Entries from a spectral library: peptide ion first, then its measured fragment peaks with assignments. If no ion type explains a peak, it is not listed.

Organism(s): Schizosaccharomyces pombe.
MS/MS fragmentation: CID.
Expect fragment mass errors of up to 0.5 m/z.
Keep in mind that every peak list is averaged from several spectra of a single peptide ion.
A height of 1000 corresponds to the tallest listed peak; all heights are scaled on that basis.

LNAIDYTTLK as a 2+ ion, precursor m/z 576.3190
228.1[168] "b2"
281.2[37] "b3-H2O"
299.2[224] "b3"
384.3[67] "a4"
394.2[29] "b4-H2O"
395.3[105] "b4-NH3"
412.2[76] "b4"
462.3[77] "y4"
509.3[23] "b5-H2O"
510.3[45] "b5-NH3"
527.4[86] "b5"
528.3[28] "b5 isotope"
567.2[655] "precursor-H2O++"
625.4[178] "y5"
626.4[37] "y5 isotope"
722.3[24] "y6-H2O"
723.3[28] "y6-NH3"
740.3[1000] "y6"
773.4[22] "b7-H2O"
853.4[534] "y7"
854.5[108] "y7 isotope"
924.4[736] "y8"
925.5[168] "y8 isotope"
1038.5[67] "y9"
Match confidence: very strong

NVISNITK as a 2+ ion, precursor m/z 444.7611
186.2[178] "a2"
214.1[184] "b2"
248.2[10] "y2"
327.2[72] "b3"
435.5[212] "precursor-H2O++"
562.3[142] "y5"
563.4[11] "y5 isotope"
675.4[1000] "y6"
676.4[73] "y6 isotope"
724.3[25] "b7-H2O"
725.3[27] "b7-NH3"
742.4[14] "b7"
Match confidence: very strong

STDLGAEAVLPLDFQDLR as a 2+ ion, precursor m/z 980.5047
656.3[35] "b7-H2O"
674.3[26] "b7"
678.4[51] "y5"
727.3[55] "b8-H2O"
728.3[16] "b8-H2O isotope"
745.2[52] "b8"
793.5[41] "y6"
826.3[157] "b9-H2O"
827.4[39] "b9-H2O isotope"
844.4[224] "b9"
845.5[46] "b9 isotope"
927.9[43] "y17-H2O++"
939.4[271] "b10-H2O"
940.4[77] "b10-H2O isotope"
957.4[332] "b10"
958.4[84] "b10 isotope"
1003.5[1000] "y8"
1004.5[264] "y8 isotope"
1116.6[662] "y9"
1117.6[219] "y9 isotope"
1167.7[21] "b12"
1215.6[145] "y10"
1216.6[55] "y10 isotope"
1286.6[93] "y11"
1287.7[39] "y11 isotope"
1415.6[34] "y12"
Match confidence: very strong

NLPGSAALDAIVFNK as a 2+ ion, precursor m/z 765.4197
408.3[37] "y3"
507.4[53] "y4"
643.0[41] "y13-H2O++"
652.0[1000] "y13++"
691.4[22] "y6"
806.4[42] "y7"
919.6[29] "y8"
990.5[38] "y9"
1023.5[43] "b11"
1122.5[43] "b12"
1302.6[138] "y13"
1303.7[18] "y13 isotope"
Match confidence: very strong

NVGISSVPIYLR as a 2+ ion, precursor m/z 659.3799
197.1[30] "b2-NH3"
214.1[93] "b2"
271.2[142] "b3"
288.2[25] "y2"
356.2[61] "a4"
384.3[146] "b4"
451.4[55] "y3"
454.3[45] "b5-NH3"
471.3[60] "b5"
540.3[36] "b6-H2O"
541.3[42] "b6-NH3"
558.3[63] "b6"
639.4[247] "b7-H2O"
640.4[249] "b7-NH3"
643.4[53] "y5-H2O"
661.5[74] "y5"
760.5[214] "y6"
761.6[46] "y6 isotope"
847.5[252] "y7"
848.6[54] "y7 isotope"
850.5[43] "b9-NH3"
916.5[44] "y8-H2O"
934.5[1000] "y8"
935.6[155] "y8 isotope"
1047.6[66] "y9"
1086.6[24] "y10-H2O"
1104.6[508] "y10"
1105.7[101] "y10 isotope"
Match confidence: very strong

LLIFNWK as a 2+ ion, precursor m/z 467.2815
199.1[169] "a2"
227.1[230] "b2"
340.0[97] "b3"
354.4[44] "y5++"
430.2[20] "y3-NH3"
594.3[315] "y4"
595.4[88] "y4 isotope"
707.4[1000] "y5"
708.4[338] "y5 isotope"
820.6[47] "y6"
Match confidence: very strong